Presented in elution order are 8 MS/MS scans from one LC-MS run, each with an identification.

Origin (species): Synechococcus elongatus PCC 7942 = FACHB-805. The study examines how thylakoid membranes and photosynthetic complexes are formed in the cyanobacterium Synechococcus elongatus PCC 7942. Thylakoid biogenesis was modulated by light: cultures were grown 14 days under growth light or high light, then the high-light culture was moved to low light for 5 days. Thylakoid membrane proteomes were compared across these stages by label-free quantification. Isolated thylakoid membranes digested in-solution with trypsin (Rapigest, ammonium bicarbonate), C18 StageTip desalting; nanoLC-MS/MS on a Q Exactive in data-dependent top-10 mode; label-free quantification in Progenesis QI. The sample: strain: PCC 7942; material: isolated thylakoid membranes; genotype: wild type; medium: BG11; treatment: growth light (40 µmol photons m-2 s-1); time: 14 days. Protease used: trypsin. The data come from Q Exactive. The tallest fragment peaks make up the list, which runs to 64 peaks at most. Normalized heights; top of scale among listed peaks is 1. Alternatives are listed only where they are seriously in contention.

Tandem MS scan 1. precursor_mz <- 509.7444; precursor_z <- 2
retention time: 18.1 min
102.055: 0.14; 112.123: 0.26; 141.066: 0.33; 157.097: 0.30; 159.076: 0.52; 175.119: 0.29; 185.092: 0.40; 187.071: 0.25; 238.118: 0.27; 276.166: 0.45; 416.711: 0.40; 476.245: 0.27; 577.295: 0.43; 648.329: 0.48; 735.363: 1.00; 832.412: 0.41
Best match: GEPSATAETR
Certainty: 99%
Mass error: +1.5 ppm; Explained intensity: 86%; Backbone bonds with an ion: 7 of 9; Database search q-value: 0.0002
Matched peaks: y(1)+ (175.119); y(2)+ (276.166); y(4)+ (476.245); y(5)+ (577.295); y(6)+ (648.329); y(7)+ (735.363); y(8)+ (832.412); y(8)++ (416.711); b(2)+ (187.071); a(2)+ (159.076); internal-PS-CO (157.097); internal-PS (185.092); imm E (102.055)

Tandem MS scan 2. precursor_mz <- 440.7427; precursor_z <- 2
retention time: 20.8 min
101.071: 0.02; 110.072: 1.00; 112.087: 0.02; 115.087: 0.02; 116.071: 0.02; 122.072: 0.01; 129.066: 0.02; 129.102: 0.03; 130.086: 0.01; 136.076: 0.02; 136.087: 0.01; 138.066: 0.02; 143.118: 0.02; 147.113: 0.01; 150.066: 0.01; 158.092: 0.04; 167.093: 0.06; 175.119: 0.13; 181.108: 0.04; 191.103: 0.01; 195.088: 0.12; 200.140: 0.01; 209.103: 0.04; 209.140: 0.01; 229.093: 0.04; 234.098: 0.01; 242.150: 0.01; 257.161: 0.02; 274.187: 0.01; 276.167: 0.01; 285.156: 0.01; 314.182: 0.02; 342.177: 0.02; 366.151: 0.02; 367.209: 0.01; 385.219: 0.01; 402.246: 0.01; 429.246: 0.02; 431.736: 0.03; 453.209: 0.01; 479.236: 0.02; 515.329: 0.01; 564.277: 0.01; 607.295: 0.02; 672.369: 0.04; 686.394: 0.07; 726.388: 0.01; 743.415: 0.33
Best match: HGGNLQVR
Certainty: 99%
Mass error: +3.8 ppm; Explained intensity: 82%; Backbone bonds with an ion: 6 of 7; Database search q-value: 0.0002
Matched peaks: y(1)+ (175.119); y(2)+ (274.187); y(3)+ (402.246); y(4)+ (515.329); y(6)+ (686.394); y(7)+ (743.415); b(2)+ (195.088); b(4)+ (366.151); b(5)+ (479.236); b(6)+ (607.295); y(1)-NH3+ (158.092); y(2)-NH3+ (257.161); y(3)-NH3+ (385.219); y(7)-NH3+ (726.388); b(3)-H2O+ (234.098); a(2)+ (167.093); precursor-H2O++ (431.736); internal-GGN (229.093); internal-LQ (242.150); internal-GNL (285.156); internal-GGNL (342.177); imm Q (101.071); imm H (110.072); imm R-NH3 (112.087)

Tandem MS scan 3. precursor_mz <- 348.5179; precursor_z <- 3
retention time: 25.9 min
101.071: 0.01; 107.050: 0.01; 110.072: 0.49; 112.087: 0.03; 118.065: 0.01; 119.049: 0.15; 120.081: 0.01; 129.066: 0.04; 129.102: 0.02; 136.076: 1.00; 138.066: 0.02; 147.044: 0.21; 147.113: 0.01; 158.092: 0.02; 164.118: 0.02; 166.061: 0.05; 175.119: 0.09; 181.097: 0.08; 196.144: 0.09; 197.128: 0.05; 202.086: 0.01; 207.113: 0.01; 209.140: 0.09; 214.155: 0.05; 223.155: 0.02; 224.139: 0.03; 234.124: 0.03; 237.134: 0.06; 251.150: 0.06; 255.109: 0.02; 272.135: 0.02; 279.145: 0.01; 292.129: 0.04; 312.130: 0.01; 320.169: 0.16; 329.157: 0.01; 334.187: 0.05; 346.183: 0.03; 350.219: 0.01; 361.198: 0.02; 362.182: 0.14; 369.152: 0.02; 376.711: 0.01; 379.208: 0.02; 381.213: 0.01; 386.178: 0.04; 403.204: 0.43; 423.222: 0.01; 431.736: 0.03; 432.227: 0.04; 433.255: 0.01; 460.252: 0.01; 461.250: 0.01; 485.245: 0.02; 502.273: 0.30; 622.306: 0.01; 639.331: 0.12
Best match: YQIHVGGNR
Certainty: 99%
Mass error: +1.0 ppm; Explained intensity: 72%; Backbone bonds with an ion: 6 of 8; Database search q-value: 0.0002
Matched peaks: y(1)+ (175.119); y(3)+ (346.183); y(4)+ (403.204); y(5)+ (502.273); y(6)+ (639.331); y(6)++ (320.169); y(7)++ (376.711); b(2)+ (292.129); y(1)-NH3+ (158.092); y(2)-NH3+ (272.135); y(3)-NH3+ (329.157); y(4)-NH3+ (386.178); y(5)-NH3+ (485.245); y(6)-NH3+ (622.306); y(8)-NH3++ (432.227); internal-HV-CO (209.140); internal-IH-CO (223.155); internal-HV (237.134); internal-IH (251.150); internal-IHV (350.219); internal-QIH (379.208); imm Q (101.071); imm H (110.072); imm R-NH3 (112.087); imm Y (136.076)

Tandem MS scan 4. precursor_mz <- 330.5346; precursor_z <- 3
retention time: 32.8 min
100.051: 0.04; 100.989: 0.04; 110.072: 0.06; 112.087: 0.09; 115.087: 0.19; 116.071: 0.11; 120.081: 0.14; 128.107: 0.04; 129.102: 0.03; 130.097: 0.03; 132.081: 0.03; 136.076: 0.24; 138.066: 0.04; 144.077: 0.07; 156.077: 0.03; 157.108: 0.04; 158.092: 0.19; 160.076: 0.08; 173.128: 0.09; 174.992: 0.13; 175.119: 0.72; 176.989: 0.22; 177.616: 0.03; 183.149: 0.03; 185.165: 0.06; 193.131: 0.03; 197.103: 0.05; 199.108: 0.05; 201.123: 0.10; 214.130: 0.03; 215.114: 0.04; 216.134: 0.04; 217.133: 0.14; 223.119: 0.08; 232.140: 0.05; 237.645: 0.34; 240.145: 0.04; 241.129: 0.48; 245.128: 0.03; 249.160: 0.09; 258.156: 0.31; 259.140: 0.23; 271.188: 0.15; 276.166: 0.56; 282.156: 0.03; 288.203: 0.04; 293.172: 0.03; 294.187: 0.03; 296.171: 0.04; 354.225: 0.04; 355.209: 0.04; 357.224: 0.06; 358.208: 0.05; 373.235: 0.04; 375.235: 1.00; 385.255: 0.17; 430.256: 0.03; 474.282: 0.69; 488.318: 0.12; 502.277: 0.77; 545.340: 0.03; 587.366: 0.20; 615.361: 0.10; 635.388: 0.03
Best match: TRPFIVTR
Certainty: 99%
Mass error: +0.2 ppm; Explained intensity: 68%; Backbone bonds with an ion: 6 of 7; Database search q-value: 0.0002
Matched peaks: y(1)+ (175.119); y(2)+ (276.166); y(3)+ (375.235); y(4)+ (488.318); y(5)+ (635.388); b(2)+ (258.156); b(3)+ (355.209); b(4)+ (502.277); b(5)+ (615.361); y(1)-H2O+ (157.108); y(1)-NH3+ (158.092); y(2)-NH3+ (259.140); y(3)-H2O+ (357.224); y(3)-NH3+ (358.208); b(2)-H2O+ (240.145); b(2)-NH3+ (241.129); a(4)+ (474.282); a(5)+ (587.366); internal-VT-CO (173.128); internal-VT (201.123); internal-PF-CO (217.133); internal-PF (245.128); imm R-NH3 (112.087); imm F (120.081)

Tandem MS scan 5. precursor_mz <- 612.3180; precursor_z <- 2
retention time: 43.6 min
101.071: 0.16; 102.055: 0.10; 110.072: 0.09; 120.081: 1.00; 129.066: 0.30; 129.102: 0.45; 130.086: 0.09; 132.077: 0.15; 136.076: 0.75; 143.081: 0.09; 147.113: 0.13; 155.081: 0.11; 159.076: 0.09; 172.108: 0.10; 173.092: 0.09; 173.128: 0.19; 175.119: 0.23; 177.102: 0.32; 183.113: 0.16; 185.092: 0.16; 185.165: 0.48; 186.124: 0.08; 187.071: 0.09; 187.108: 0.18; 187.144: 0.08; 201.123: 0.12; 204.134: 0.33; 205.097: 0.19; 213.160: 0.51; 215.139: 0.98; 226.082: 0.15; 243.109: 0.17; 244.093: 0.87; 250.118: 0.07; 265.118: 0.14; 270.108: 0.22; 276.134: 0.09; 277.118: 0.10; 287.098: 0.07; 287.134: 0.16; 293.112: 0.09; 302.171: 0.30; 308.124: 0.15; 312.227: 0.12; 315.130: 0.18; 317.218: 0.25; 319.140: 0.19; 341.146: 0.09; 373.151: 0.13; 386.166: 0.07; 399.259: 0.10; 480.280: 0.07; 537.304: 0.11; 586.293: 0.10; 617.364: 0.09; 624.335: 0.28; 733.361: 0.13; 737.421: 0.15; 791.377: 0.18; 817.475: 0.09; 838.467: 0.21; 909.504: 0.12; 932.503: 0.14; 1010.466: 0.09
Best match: AGDAATISGYLGK
Certainty: 99%
Mass error: +1.7 ppm; Explained intensity: 42%; Backbone bonds with an ion: 11 of 12; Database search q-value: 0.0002
Matched peaks: y(1)+ (147.113); y(2)+ (204.134); y(3)+ (317.218); y(4)+ (480.280); y(5)+ (537.304); y(6)+ (624.335); y(7)+ (737.421); y(8)+ (838.467); y(9)+ (909.504); b(2)+ (129.066); b(3)+ (244.093); b(4)+ (315.130); b(5)+ (386.166); y(1)-H2O+ (129.102); y(1)-NH3+ (130.086); y(2)-H2O+ (186.124); y(2)-NH3+ (187.108); b(3)-H2O+ (226.082); a(2)+ (101.071); a(4)+ (287.134); internal-TIS (302.171); internal-SGY (308.124); imm Y (136.076)

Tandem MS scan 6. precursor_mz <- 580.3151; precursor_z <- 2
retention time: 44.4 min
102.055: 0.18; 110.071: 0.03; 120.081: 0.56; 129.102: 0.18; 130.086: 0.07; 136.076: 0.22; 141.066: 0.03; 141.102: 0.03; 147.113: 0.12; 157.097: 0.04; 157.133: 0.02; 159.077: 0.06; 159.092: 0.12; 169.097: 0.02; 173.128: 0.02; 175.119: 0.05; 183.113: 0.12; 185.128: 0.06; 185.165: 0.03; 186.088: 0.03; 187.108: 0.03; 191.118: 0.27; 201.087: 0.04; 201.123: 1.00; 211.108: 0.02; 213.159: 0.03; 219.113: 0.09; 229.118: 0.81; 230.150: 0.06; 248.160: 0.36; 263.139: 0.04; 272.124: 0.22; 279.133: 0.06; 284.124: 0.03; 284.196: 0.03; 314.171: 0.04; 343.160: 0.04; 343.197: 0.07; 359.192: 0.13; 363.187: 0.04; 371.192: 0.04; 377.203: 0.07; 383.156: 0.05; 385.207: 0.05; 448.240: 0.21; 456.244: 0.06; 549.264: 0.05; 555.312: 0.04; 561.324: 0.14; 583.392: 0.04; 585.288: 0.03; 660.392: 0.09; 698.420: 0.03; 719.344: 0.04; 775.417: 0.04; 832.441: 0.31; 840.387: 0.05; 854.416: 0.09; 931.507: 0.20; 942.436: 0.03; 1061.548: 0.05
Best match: VEVGDVLAETK
Certainty: 99%
Mass error: +2.1 ppm; Explained intensity: 65%; Backbone bonds with an ion: 9 of 10; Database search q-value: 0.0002
Matched peaks: y(1)+ (147.113); y(2)+ (248.160); y(3)+ (377.203); y(4)+ (448.240); y(5)+ (561.324); y(6)+ (660.392); y(7)+ (775.417); y(8)+ (832.441); y(9)+ (931.507); b(2)+ (229.118); b(4)+ (385.207); y(1)-H2O+ (129.102); y(1)-NH3+ (130.086); y(2)-H2O+ (230.150); y(3)-H2O+ (359.192); b(2)-H2O+ (211.108); a(2)+ (201.123); internal-VG (157.097); internal-LA-CO (157.133); internal-LA (185.128); internal-VL-CO (185.165); internal-AE (201.087); internal-VL (213.159); internal-VGD (272.124); internal-VLA (284.196); internal-LAE (314.171); internal-VGDV (371.192); imm E (102.055)

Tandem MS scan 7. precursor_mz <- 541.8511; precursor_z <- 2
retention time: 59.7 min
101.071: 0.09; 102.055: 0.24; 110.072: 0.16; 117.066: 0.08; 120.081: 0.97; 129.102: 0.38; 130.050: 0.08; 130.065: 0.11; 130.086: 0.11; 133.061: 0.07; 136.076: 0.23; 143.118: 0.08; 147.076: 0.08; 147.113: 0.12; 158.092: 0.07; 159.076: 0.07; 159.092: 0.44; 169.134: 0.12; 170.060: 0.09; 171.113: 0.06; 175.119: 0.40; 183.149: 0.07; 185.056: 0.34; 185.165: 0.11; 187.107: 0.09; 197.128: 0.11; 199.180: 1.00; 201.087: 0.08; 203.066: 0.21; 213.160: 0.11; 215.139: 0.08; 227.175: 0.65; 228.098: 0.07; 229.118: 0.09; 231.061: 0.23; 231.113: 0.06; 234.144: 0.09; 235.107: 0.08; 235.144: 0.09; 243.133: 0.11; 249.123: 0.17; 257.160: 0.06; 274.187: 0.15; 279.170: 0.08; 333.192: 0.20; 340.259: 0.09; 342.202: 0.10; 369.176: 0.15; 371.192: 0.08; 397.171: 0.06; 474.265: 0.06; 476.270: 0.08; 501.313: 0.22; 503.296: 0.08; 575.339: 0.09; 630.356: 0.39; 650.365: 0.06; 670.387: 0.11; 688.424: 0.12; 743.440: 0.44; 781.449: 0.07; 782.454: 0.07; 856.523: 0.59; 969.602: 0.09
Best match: LLLLEQVVR
Certainty: 99%
Mass error: +1.6 ppm; Explained intensity: 40%; Backbone bonds with an ion: 7 of 8; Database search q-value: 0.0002
Matched peaks: y(1)+ (175.119); y(2)+ (274.187); y(4)+ (501.313); y(5)+ (630.356); y(6)+ (743.440); y(7)+ (856.523); y(8)+ (969.602); b(2)+ (227.175); b(3)+ (340.259); y(1)-NH3+ (158.092); y(2)-NH3+ (257.160); a(2)+ (199.180); internal-LEQ (371.192); imm Q (101.071); imm E (102.055)

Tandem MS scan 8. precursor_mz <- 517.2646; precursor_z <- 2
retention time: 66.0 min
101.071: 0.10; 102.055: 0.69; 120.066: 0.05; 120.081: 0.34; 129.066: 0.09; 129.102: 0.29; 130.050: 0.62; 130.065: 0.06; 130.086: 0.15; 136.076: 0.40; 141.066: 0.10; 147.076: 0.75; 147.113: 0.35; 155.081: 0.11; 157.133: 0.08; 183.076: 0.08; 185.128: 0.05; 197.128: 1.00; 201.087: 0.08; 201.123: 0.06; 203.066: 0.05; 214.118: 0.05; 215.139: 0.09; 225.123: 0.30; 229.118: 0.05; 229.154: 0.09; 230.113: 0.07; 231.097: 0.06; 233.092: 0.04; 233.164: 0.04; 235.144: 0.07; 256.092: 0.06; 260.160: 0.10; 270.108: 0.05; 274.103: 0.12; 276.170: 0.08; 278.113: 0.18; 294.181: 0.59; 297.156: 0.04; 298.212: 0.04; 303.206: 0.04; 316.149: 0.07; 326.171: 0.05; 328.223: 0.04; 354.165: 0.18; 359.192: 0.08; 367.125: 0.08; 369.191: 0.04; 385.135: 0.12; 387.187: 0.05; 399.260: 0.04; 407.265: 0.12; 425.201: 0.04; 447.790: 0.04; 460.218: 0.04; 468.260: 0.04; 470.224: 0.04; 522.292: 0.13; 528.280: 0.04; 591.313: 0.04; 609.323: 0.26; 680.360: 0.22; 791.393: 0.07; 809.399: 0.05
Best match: (-17.03)-QLEASDIFK
Certainty: 99%
Mass error: +1.8 ppm; Explained intensity: 60%; Backbone bonds with an ion: 7 of 8; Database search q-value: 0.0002
Matched peaks: y(1)+ (147.113); y(2)+ (294.181); y(3)+ (407.265); y(4)+ (522.292); y(5)+ (609.323); y(6)+ (680.360); y(7)+ (809.399); b(2)+ (225.123); b(3)+ (354.165); b(4)+ (425.201); y(1)-H2O+ (129.102); y(1)-NH3+ (130.086); y(2)-H2O+ (276.170); y(5)-H2O+ (591.313); y(7)-H2O+ (791.393); a(2)+ (197.128); a(3)+ (326.171); internal-EA-H2O (183.076); internal-EA (201.087); internal-DI-CO (201.123); internal-SD (203.066); internal-DI (229.118); internal-ASD-H2O (256.092); internal-ASD (274.103); internal-SDI (316.149); internal-ASDI (387.187); imm Q (101.071); imm E (102.055); imm F (120.081)